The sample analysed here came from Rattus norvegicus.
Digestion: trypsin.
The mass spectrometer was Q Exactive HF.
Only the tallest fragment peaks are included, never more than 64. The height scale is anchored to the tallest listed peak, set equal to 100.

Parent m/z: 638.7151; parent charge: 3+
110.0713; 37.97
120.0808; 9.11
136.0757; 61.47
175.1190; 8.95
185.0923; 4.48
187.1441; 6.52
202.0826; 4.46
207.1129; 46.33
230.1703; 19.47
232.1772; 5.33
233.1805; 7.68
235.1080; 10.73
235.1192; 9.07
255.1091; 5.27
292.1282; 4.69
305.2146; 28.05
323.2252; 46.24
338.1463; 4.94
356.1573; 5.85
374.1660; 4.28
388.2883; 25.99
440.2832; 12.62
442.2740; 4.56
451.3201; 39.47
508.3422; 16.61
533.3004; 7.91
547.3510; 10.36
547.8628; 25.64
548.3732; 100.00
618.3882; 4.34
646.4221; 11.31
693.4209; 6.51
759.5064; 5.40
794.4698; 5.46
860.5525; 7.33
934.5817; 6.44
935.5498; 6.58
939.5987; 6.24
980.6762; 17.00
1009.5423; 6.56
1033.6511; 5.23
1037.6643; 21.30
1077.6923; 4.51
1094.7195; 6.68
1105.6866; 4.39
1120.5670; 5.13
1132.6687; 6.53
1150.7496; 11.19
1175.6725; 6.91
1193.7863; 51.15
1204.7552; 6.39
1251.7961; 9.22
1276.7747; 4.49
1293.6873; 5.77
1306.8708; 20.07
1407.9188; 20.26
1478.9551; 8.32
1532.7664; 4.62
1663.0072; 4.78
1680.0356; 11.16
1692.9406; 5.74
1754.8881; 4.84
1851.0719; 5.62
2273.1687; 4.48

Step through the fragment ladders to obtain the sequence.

Given a precursor m/z of 638.7151 and a charge of 3+, the neutral mass equals 1913.123 Da.

y series, read from the C-terminus, starting from water plus a proton (19.018):
y1 451.3201: +432.3023 = K(+304.21)
y2 548.3732: +97.0531 = P
y3 980.6762: +432.3030 = K(+304.21)
y4 1094.7195: +114.0433 = N
y5 1193.7863: +99.0668 = V
y6 1306.8708: +113.0845 = L/I
y7 1407.9188: +101.0480 = T
y8 1478.9551: +71.0363 = A
y? 1680.0356: +201.0805 = a mass that would fit N + S
From the final y ion to the full peptide (MH+): 234.10 = a mass that would fit A + Y, or F + S, or H + P

b ladder (N-terminus first), start = proton (1.007):
b2 235.1080: +234.1007 = a mass that would fit A + Y, or F + S, or H + P
b3 292.1282: +57.0202 = G

The complement of y 1478.9551 lies 144.05 from b 292.1282: a mass that would fit G + S

Partial sequence: [234.1007 Da]G[144.05 Da]ATLVNK(tmtpro)PK(tmtpro). Each L may be isoleucine.

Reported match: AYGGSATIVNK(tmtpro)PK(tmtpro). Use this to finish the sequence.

Gap 234.1007 -> AY (234.100)
Gap 144.05 -> GS (144.053)
Calculated mass 1913.123 Da; observed 1913.123 Da.

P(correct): 99%
Fragment ions:
immonium Y 136.08
GGS internal 202.08
a2 207.11
b2 235.11
b3 292.13
tag ion 305.21
y1 451.32
NK(tmtpro) internal 547.35
y4²⁺ 547.86
y2 548.37
VNK(tmtpro) internal 646.42
IVNK(tmtpro) internal 759.51
y3 980.68
y4-NH3 1077.69
y4 1094.72
y5 1193.79
y6 1306.87
y7 1407.92
y8 1478.96
y11-NH3 1663.01
y11 1680.04